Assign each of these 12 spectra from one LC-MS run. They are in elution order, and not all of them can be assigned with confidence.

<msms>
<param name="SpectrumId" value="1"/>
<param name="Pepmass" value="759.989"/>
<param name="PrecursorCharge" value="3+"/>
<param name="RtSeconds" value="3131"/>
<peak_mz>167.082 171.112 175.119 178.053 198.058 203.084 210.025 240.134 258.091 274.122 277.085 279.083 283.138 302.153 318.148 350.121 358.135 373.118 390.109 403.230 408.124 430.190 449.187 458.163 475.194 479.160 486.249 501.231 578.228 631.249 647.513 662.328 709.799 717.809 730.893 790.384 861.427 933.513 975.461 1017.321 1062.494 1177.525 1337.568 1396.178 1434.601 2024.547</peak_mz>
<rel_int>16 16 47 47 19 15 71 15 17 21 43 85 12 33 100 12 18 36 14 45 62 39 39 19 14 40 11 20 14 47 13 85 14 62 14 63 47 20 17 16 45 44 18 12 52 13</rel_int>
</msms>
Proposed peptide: LC[Carbamidomethyl]GN[Deamidated]GQPNPC[Carbamidomethyl]DSNAQC[Carbamidomethyl]VVER selected as M+2 85%; anything else 15%
Peak annotations: 175.119 (y1), 274.122 (b2), 283.138 (GQP internal), 358.135 (GN[Deamidated]GQ internal), 373.118 (PC[Carbamidomethyl]D internal), 390.109 (C[Carbamidomethyl]GN[Deamidated]G internal), 403.230 (y3), 631.249 (b6), 662.328 (y5), 717.809 (y12 2+), 790.384 (y6), 861.427 (y7), 975.461 (y8), 1062.494 (y9), 1177.525 (y10), 1337.568 (y11), 1434.601 (y12)

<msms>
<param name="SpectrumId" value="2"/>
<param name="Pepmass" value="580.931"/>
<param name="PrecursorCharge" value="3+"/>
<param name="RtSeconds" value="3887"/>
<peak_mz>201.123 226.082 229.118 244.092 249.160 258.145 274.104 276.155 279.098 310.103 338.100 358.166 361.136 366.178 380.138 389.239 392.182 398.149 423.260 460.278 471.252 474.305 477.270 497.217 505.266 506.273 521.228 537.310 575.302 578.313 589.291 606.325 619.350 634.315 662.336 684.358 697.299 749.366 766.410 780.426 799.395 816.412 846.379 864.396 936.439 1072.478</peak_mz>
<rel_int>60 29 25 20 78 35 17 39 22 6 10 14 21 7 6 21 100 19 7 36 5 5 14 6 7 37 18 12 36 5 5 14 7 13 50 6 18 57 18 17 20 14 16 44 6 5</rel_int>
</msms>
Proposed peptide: LYDIENEDSSDAIEK 75%; anything else 25%
Peak annotations: 201.123 (DI-CO internal), 226.082 (EN-H2O internal), 229.118 (DI internal), 244.092 (EN internal), 249.160 (a2), 258.145 (y2-H2O), 274.104 (SDA internal), 276.155 (y2), 279.098 (YD internal), 361.136 (SSDA internal), 366.178 (y7-H2O 2+), 389.239 (y3), 392.182 (b3), 460.278 (y4), 477.270 (a4), 497.217 (y9 2+), 505.266 (b4), 521.228 (YDIE internal), 575.302 (y5), 634.315 (b5), 662.336 (y6), 749.366 (y7), 846.379 (y8-H2O), 864.396 (y8)

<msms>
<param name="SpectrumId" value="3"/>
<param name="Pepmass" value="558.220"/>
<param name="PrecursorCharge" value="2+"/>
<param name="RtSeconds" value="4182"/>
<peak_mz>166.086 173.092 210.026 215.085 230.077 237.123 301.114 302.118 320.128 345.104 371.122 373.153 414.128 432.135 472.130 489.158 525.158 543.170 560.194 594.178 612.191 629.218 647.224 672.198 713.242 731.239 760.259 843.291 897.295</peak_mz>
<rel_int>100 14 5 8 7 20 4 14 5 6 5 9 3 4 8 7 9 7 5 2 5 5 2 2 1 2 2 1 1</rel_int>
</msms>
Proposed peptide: GSDNDASMTAF 99%
Peak annotations: 166.086 (y1), 173.092 (TA internal), 230.077 (DN internal), 237.123 (y2), 301.114 (NDA internal), 302.118 (SMT-H2O internal), 320.128 (SMT internal), 345.104 (DND internal), 432.135 (SDND internal), 472.130 (b5-NH3), 489.158 (b5), 543.170 (b6-NH3), 560.194 (b6), 629.218 (b7-H2O), 647.224 (b7), 760.259 (b8-H2O)

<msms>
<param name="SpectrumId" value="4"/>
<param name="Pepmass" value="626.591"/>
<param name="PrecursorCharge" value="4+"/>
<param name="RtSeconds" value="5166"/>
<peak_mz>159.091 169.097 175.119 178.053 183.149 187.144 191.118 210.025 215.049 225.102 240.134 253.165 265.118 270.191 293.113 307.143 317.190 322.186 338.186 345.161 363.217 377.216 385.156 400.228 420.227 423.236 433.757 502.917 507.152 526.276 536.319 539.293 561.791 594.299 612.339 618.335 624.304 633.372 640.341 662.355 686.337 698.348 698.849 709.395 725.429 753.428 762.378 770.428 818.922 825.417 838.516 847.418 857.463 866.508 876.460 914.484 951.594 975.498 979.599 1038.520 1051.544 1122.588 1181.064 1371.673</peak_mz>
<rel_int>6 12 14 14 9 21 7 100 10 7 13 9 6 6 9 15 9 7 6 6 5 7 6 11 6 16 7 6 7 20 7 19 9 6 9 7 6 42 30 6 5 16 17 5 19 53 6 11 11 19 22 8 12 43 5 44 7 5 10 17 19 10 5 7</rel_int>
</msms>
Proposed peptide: LRPGDTLLLQC[Carbamidomethyl]LAHGSHPITFR selected as M+1 99%
Peak annotations: 175.119 (y1), 253.165 (b2-NH3), 270.191 (b2), 317.190 (y5 2+), 322.186 (y2), 345.161 (C[Carbamidomethyl]LA internal), 377.216 (b7 2+), 420.227 (y7-H2O 2+), 423.236 (y3), 433.757 (b8 2+), 526.276 (y9 2+), 536.319 (y4), 539.293 (b5), 561.791 (y10 2+), 618.335 (y11 2+), 633.372 (y5), 640.341 (b6), 698.348 (y12 2+), 698.849 (y12 2+ isotope), 725.429 (a7), 753.428 (b7), 762.378 (y13 2+), 770.428 (y6), 818.922 (y14 2+), 838.516 (a8), 857.463 (y7), 866.508 (b8), 914.484 (y8), 951.594 (a9), 975.498 (b18-NH3 2+), 979.599 (b9), 1051.544 (y9), 1122.588 (y10)

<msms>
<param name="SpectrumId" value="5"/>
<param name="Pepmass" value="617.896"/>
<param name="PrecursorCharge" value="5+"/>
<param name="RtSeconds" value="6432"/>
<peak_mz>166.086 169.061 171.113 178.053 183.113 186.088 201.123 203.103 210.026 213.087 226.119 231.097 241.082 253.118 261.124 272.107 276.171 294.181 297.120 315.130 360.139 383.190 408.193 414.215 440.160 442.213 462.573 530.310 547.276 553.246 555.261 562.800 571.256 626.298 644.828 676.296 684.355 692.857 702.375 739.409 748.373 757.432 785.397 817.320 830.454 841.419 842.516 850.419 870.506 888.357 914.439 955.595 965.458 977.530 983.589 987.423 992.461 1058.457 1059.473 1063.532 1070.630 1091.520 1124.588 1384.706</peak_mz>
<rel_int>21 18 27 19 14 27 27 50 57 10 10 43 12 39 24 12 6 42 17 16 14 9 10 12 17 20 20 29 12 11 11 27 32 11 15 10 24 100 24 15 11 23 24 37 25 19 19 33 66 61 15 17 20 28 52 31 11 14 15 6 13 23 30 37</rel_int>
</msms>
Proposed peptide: C[Pyro-carbamidomethyl]KGLEMDAVAVTEEGQPYFFKGDHVFK 70%; anything else 30%
Peak annotations: 171.113 (GL internal), 183.113 (VT-H2O internal), 186.088 (GQ internal), 201.123 (VT internal), 203.103 (TE-CO internal), 213.087 (TE-H2O internal), 226.119 (QP internal), 231.097 (TE internal), 261.124 (PY internal), 272.107 (b2), 276.171 (y2-H2O), 294.181 (y2), 297.120 (EGQ-H2O internal), 315.130 (EGQ internal), 360.139 (TEE internal), 408.193 (PYF internal), 414.215 (a4), 442.213 (b4), 530.310 (y4), 553.246 (b5-H2O), 555.261 (PYFF internal), 562.800 (y9 2+), 571.256 (b5), 684.355 (y6-H2O), 692.857 (y11 2+), 748.373 (y12-NH3 2+), 785.397 (y13 2+), 817.320 (b7), 830.454 (y7), 888.357 (b8), 914.439 (y15 2+), 977.530 (y8), 987.423 (b9), 1058.457 (b10), 1124.588 (y9), 1384.706 (y11)

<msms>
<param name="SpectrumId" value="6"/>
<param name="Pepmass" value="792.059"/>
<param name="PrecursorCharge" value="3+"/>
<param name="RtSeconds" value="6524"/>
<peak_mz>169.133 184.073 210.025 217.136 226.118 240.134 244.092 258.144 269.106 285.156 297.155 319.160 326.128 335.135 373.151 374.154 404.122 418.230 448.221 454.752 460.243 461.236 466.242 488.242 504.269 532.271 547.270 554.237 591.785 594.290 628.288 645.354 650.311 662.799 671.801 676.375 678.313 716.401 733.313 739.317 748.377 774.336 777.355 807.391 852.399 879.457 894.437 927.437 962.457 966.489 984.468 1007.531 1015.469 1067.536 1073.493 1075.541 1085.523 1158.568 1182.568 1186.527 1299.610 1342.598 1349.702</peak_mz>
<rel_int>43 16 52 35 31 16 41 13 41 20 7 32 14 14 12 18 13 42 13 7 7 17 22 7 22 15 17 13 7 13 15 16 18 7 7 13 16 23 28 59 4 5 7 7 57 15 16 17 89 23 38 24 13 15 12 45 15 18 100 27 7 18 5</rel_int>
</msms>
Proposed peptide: MHGIN[Deamidated]GQLYGNLLGLNMEVGDK 95%
Peak annotations: 269.106 (b2), 285.156 (GNL internal), 319.160 (y3), 326.128 (b3), 335.135 (YGN internal), 418.230 (y4), 448.221 (LYGN internal), 547.270 (y5), 554.237 (b5), 650.311 (b12 2+), 678.313 (y6), 739.317 (b7), 748.377 (y21 3+), 774.336 (y7-H2O), 852.399 (b8), 962.457 (y9), 1015.469 (b9), 1075.541 (y10), 1186.527 (b11), 1299.610 (b12)

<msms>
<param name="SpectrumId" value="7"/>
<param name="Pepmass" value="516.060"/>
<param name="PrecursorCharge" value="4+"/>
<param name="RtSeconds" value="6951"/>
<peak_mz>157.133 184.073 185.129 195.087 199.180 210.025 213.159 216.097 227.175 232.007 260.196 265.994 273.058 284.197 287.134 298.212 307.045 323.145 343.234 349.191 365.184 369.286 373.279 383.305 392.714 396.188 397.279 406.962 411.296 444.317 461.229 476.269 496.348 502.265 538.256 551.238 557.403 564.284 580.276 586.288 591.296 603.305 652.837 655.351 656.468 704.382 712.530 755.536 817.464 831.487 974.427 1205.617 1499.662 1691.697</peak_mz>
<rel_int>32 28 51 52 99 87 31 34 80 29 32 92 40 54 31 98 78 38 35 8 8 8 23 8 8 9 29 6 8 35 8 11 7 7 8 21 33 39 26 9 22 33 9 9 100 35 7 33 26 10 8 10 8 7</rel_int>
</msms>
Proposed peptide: GHGAPMKELLGNVVVLALLK selected as M+2 99%
Peak annotations: 195.087 (b2), 260.196 (y2), 284.197 (LLG internal), 298.212 (VVV internal), 323.145 (b4), 373.279 (y3), 397.279 (VLAL internal), 411.296 (VVVL internal), 444.317 (y4), 461.229 (b9 2+), 502.265 (MKEL internal), 551.238 (b6), 557.403 (y5), 603.305 (b12 2+), 652.837 (b13 2+), 656.468 (y6), 755.536 (y7), 1205.617 (b12)

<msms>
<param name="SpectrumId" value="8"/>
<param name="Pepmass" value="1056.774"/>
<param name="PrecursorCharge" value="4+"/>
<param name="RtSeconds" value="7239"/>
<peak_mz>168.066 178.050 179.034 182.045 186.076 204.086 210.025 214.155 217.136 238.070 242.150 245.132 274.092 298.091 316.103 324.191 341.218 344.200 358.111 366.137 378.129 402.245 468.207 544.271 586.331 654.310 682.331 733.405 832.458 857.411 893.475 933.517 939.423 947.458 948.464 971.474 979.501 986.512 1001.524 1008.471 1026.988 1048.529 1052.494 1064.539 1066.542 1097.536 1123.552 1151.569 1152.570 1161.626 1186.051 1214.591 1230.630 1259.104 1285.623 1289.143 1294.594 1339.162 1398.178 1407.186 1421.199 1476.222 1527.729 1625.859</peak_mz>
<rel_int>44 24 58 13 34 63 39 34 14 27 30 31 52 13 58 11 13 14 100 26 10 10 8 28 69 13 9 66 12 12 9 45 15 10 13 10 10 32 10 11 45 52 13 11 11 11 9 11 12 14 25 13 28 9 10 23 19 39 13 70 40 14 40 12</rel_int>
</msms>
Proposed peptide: QLVSNENGDLVSQYTDSLESQHAFAKEAIDTVFPSNIR selected as M+1 85%; anything else 15%
Peak annotations: 214.155 (a2), 242.150 (b2), 324.191 (b3-NH3), 341.218 (b3), 402.245 (y3), 586.331 (y5), 654.310 (b6-NH3), 733.405 (y6), 832.458 (y7), 933.517 (y8), 939.423 (b9-H2O), 1048.529 (y9), 1052.494 (b10-H2O), 1151.569 (b11-H2O), 1152.570 (b11-H2O isotope), 1161.626 (y10), 1230.630 (y22 2+), 1527.729 (y27 2+)

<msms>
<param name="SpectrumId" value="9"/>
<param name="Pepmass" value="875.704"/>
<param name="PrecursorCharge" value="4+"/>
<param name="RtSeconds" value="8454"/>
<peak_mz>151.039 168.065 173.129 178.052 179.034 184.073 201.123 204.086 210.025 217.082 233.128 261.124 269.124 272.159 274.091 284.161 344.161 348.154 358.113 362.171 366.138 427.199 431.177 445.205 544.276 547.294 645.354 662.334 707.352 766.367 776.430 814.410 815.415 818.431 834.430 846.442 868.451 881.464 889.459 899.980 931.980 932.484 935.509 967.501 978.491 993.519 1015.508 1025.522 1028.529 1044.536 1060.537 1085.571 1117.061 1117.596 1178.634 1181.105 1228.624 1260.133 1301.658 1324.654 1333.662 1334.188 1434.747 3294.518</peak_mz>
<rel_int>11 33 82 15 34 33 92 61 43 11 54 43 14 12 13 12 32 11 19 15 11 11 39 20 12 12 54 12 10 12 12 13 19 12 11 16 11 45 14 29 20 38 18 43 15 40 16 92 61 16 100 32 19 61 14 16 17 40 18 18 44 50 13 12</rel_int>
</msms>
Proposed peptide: SLAPYTTVFGTQLADATATVRAEVM[Oxidation]KDVEELR selected as M+1 90%
Peak annotations: 173.129 (a2), 201.123 (b2), 272.159 (b3), 344.161 (PYT-H2O internal), 362.171 (PYT internal), 645.354 (y5), 707.352 (y19 3+), 815.415 (b8-H2O), 881.464 (y15 2+), 889.459 (y24 3+), 899.980 (y16-CH4SO 2+), 931.980 (y16 2+), 932.484 (y16 2+ isotope), 967.501 (y17 2+), 1028.529 (y19-CH4SO 2+), 1060.537 (y19 2+), 1117.061 (y20 2+), 1181.105 (y21 2+), 1260.133 (y23 2+), 1324.654 (y24-H2O 2+), 1333.662 (y24 2+)

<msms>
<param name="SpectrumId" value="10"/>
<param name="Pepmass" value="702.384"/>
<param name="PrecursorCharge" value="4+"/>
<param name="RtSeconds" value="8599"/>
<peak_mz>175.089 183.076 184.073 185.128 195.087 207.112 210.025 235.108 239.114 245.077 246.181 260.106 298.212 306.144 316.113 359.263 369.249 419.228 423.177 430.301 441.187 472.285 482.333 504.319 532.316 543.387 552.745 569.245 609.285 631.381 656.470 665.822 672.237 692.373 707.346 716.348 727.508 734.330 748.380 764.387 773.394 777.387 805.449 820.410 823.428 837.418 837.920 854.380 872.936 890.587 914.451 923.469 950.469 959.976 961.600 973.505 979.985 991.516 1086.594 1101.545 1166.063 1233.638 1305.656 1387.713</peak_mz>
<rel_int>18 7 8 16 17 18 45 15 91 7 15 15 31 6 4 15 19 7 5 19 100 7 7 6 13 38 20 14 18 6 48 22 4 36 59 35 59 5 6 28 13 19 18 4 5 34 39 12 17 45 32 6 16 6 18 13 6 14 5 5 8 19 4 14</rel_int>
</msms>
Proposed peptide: THW[Oxidation]PVSENHLLTLEATAYALLALVK 90%
Peak annotations: 185.128 (AL internal), 207.112 (AY-CO internal), 235.108 (AY internal), 239.114 (b2), 246.181 (y2), 298.212 (ALL internal), 306.144 (AYA internal), 359.263 (y3), 369.249 (ALLA internal), 419.228 (AYAL internal), 423.177 (b3-H2O), 430.301 (y4), 441.187 (b3), 543.387 (y5), 552.745 (b9 2+), 609.285 (b10 2+), 656.470 (y6), 707.346 (b12-H2O 2+), 716.348 (b12 2+), 727.508 (y7), 764.387 (b13-NH3 2+), 837.418 (b14 2+), 837.920 (b14 2+ isotope), 872.936 (b15 2+), 914.451 (b16-H2O 2+), 950.469 (b17-NH3 2+), 961.600 (y9)

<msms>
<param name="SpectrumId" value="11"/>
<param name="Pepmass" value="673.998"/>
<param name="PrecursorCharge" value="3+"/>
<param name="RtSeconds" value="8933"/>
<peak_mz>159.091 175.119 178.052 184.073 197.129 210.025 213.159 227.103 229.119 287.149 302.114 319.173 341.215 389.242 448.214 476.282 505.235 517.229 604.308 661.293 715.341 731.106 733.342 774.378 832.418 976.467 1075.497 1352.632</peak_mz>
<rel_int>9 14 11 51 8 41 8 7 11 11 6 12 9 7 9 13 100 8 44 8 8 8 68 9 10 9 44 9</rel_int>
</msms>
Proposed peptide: FPETWIWDLVEVGESGR 99%
Peak annotations: 159.091 (immonium W), 175.119 (y1), 213.159 (LV internal), 227.103 (PE internal), 229.119 (DL internal), 302.114 (WD internal), 319.173 (y3), 448.214 (y4), 505.235 (y5), 604.308 (y6), 661.293 (b5), 715.341 (y7-H2O), 733.342 (y7), 774.378 (b6), 832.418 (y8), 1075.497 (b8)

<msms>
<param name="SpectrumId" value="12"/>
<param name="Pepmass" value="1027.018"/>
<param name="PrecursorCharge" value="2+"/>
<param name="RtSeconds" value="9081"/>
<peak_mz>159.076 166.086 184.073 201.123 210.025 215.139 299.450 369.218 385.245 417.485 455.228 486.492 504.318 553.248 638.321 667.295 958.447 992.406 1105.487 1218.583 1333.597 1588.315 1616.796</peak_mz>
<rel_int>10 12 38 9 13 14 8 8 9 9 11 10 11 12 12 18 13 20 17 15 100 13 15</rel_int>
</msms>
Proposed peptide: NSERDATMSILDIGLLTGF 90%
Peak annotations: 159.076 (TG internal), 166.086 (y1), 184.073 (b2-H2O), 201.123 (SI internal), 215.139 (LT internal), 385.245 (GLLT internal), 553.248 (b10 2+), 667.295 (b12 2+), 992.406 (b9), 1105.487 (b10), 1218.583 (b11), 1333.597 (b12), 1616.796 (b15)

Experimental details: The sample was prepared from Salmo salar. Recorded for this sample: material: blood plasma. Protein cleavage by trypsin. Data acquired on Q Exactive.